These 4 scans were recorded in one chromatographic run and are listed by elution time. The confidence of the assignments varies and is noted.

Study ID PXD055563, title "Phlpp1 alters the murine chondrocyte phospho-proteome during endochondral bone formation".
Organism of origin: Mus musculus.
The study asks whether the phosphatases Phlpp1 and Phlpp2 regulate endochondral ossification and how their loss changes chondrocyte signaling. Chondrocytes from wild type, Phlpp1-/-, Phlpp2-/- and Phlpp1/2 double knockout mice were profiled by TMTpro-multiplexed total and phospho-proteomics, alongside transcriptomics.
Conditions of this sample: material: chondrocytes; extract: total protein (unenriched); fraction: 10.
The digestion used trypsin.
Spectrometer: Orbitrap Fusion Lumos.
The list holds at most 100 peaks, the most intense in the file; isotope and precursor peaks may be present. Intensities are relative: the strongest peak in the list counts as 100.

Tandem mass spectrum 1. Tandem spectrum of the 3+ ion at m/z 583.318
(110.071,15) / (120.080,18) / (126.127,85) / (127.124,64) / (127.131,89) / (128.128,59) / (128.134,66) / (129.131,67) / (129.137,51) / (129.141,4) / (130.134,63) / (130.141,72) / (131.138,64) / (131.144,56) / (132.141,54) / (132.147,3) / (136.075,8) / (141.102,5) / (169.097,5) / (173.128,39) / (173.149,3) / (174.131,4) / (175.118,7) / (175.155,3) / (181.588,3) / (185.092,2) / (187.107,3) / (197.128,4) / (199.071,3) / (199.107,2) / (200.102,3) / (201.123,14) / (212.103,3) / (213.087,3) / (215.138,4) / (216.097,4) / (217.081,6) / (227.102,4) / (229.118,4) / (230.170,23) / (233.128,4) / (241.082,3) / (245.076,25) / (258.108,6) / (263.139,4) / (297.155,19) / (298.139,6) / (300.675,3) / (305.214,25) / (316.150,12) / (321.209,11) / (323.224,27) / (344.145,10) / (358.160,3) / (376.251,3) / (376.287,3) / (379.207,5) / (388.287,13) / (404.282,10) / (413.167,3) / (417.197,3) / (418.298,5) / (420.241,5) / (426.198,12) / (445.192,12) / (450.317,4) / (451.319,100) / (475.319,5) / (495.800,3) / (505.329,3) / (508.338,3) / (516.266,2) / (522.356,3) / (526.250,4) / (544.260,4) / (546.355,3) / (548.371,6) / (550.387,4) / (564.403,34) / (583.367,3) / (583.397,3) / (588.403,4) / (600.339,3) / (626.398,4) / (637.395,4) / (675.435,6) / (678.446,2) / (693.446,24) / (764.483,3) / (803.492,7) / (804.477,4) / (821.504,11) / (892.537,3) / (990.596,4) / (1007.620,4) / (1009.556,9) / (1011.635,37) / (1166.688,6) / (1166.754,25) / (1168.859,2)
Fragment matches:
| m/z | ion |
|---|---|
| 451.319 | y1 +K[TMTpro] |
| 564.403 | y2 +L |
| 693.446 | y3 +E |
| 821.504 | y4 +Q |
| 892.537 | y5 +A |
| 201.123 | b2 +SL |
| 316.150 | b3 +D |
| 445.192 | b4 +E |
| 544.260 | b5 +V |
| 675.435 | y3-H2O |
| 803.492 | y4-H2O |
| 804.477 | y4-NH3 |
| 298.139 | b3-H2O |
| 526.250 | b5-H2O |
| 173.128 | a2 |
| 417.197 | a4 |
| 516.266 | a5 |
| 297.155 | int(QPA) |
| 344.145 | int(DEV) |
| 358.160 | int(LDE) |
| 426.198 | int(PAQE) |
| 305.214 | cleaved tag |
| 126.127 | tag reporter |
| 127.124 | tag reporter |
| 127.131 | tag reporter |
| 128.128 | tag reporter |
| 128.134 | tag reporter |
| 129.131 | tag reporter |
| 129.137 | tag reporter |
| 129.141 | tag reporter |
| 130.134 | tag reporter |
| 130.141 | tag reporter |
| 131.138 | tag reporter |
| 131.144 | tag reporter |
| 132.141 | tag reporter |
| 132.147 | tag reporter |
| 174.131 | a2 13C |
Ranking: {"SLDEVSQPAQELK[TMTpro]": 0.99}

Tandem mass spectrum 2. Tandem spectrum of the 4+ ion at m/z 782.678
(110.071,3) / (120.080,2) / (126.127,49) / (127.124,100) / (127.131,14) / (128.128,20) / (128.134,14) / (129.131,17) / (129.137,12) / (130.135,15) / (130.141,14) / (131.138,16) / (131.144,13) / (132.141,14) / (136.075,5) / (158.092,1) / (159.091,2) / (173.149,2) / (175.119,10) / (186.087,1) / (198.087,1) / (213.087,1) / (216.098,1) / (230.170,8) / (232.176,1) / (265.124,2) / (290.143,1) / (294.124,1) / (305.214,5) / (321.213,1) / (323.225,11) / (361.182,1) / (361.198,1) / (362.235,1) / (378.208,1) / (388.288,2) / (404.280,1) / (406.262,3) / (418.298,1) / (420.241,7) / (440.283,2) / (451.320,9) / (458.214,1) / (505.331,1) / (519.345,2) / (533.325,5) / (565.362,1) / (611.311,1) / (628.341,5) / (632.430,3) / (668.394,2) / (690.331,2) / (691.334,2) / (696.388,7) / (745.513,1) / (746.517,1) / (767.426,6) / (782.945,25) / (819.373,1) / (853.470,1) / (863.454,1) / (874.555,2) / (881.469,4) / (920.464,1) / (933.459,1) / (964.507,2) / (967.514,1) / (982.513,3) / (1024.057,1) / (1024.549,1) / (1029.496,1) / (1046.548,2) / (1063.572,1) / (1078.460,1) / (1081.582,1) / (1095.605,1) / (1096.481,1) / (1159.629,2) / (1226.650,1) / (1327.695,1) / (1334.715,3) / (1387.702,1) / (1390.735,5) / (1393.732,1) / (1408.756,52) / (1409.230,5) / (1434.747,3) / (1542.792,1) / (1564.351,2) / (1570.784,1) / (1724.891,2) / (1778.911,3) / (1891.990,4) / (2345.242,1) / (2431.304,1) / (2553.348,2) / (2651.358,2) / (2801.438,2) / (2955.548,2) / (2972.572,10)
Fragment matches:
| m/z | ion |
|---|---|
| 175.119 | y1 +R |
| 290.143 | y2 +D |
| 361.182 | y3 +A |
| 696.388 | y6 +HVV |
| 767.426 | y7 +A |
| 881.469 | y8 +N |
| 982.513 | y9 +T |
| 1081.582 | y10 +V |
| 361.198 | y10^3 |
| 533.325 | b2 +[TMTpro]-EV |
| 1334.715 | b24^2 |
| 158.092 | y1-NH3 |
| 863.454 | y8-H2O |
| 964.507 | y9-H2O |
| 1063.572 | y10-H2O |
| 2651.358 | b24-NH3 |
| 406.262 | a1 |
| 505.331 | a2 |
| 1564.351 | prec^2 |
| 110.071 | Imm-H |
| 120.080 | Imm-F |
| 305.214 | cleaved tag |
| 126.127 | tag reporter |
| 127.124 | tag reporter |
| 127.131 | tag reporter |
| 128.128 | tag reporter |
| 128.134 | tag reporter |
| 129.131 | tag reporter |
| 129.137 | tag reporter |
| 130.135 | tag reporter |
| 130.141 | tag reporter |
| 131.138 | tag reporter |
| 131.144 | tag reporter |
| 132.141 | tag reporter |
Ranking: {"[TMTpro]-EVPISNGSGFVVASDGLIVTNAHVVADR": 0.90}

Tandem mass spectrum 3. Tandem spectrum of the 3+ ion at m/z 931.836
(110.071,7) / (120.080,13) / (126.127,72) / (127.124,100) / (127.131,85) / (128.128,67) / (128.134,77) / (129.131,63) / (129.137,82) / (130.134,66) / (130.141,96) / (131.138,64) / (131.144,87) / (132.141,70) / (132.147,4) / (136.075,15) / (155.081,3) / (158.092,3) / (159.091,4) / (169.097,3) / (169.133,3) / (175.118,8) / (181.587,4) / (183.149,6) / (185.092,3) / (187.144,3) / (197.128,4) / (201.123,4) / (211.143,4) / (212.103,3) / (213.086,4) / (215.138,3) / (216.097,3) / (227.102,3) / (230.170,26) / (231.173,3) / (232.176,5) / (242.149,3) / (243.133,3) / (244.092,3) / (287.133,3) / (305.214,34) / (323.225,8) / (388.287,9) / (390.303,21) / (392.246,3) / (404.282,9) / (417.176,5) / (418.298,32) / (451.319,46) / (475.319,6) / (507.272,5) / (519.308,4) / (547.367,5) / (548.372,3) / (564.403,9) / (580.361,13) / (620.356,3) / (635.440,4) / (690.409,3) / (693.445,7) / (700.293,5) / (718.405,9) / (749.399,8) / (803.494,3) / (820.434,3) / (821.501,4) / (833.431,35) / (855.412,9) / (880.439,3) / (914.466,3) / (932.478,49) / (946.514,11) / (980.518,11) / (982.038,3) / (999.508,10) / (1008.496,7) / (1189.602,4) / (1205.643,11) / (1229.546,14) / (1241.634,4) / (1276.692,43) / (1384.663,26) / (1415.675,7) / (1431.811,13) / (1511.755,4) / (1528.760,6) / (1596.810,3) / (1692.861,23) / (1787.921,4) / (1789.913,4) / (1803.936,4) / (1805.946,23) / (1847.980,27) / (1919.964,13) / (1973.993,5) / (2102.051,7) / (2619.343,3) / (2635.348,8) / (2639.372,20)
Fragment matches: none
Ranking: not identified

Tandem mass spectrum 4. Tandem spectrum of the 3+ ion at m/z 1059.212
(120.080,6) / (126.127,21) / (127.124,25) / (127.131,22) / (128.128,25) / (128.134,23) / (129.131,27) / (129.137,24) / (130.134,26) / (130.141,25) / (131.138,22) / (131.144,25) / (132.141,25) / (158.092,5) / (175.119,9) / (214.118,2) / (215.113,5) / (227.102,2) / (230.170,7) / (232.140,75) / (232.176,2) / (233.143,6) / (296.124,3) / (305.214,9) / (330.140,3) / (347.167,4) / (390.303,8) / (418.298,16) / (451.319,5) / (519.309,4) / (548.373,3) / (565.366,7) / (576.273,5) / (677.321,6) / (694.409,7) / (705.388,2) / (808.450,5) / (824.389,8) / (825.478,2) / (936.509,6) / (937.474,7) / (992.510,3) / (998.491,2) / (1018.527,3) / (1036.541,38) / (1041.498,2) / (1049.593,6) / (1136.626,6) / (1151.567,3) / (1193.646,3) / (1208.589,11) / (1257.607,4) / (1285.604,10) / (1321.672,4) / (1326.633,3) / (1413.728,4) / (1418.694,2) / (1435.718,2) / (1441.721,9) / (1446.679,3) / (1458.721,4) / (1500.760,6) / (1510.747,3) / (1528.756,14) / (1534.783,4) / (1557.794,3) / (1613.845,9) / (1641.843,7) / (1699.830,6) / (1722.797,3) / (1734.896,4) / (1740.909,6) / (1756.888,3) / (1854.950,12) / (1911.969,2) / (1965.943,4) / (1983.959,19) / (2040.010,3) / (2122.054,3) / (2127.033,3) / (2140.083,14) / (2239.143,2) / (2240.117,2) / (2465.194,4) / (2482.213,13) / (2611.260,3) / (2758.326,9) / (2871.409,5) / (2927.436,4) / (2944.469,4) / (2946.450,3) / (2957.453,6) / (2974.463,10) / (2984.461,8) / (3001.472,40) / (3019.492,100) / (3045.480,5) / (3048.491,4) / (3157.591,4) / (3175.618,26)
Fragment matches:
| m/z | ion |
|---|---|
| 175.119 | y1 +R |
| 232.140 | y2 +G |
| 347.167 | y3 +D |
| 576.273 | y6 +GTA |
| 677.321 | y7 +T |
| 824.389 | y8 +F |
| 937.474 | y9 +L |
| 1036.541 | y10 +V |
| 1151.567 | y11 +D |
| 1208.589 | y12 +G |
| 1321.672 | y13 +I |
| 1435.718 | y14 +N |
| 1534.783 | y15 +V |
| 1734.896 | y17 +SI |
| 2040.010 | y20 +GPE[Cation:Na] |
| 2127.033 | y21 +S |
| 2240.117 | y22 +L |
| 2482.213 | y24 +NQ |
| 2611.260 | y25 +E |
| 2758.326 | y26 +F |
| 418.298 | b1 +[TMTpro]-L |
| 565.366 | b2 +F |
| 694.409 | b3 +E |
| 808.450 | b4 +N |
| 936.509 | b5 +Q |
| 1049.593 | b6 +L |
| 1136.626 | b7 +S |
| 1193.646 | b8 +G |
| 1441.721 | b10 +PE[Cation:Na] |
| 1528.756 | b11 +S |
| 1641.843 | b12 +I |
| 1740.909 | b13 +V |
| 1854.950 | b14 +N |
| 2140.083 | b17 +IGD |
| 2239.143 | b18 +V |
| 2944.469 | b25 |
| 158.092 | y1-NH3 |
| 215.113 | y2-NH3 |
| 330.140 | y3-NH3 |
| 1018.527 | y10-H2O |
| 1418.694 | y14-NH3 |
| 1965.943 | y19-NH3 |
| 2465.194 | y24-NH3 |
| 1510.747 | b11-H2O |
| 2122.054 | b17-H2O |
| 2927.436 | b25-NH3 |
| 2984.461 | b26-NH3 |
| 390.303 | a1 |
| 1413.728 | a10 |
| 1500.760 | a11 |
| 1613.845 | a12 |
| 3175.618 | prec |
| 214.118 | int(VN) |
| 120.080 | Imm-F |
| 305.214 | cleaved tag |
| 126.127 | tag reporter |
| 127.124 | tag reporter |
| 127.131 | tag reporter |
| 128.128 | tag reporter |
| 128.134 | tag reporter |
| 129.131 | tag reporter |
| 129.137 | tag reporter |
| 130.134 | tag reporter |
| 130.141 | tag reporter |
| 131.138 | tag reporter |
| 131.144 | tag reporter |
| 132.141 | tag reporter |
| 233.143 | y2 13C |
Ranking: {"[TMTpro]-LFENQLSGPESIVNIGDVLFTGTADGR with a sodium ion in place of a proton (+21.982 Da); the site is not settled": 0.90}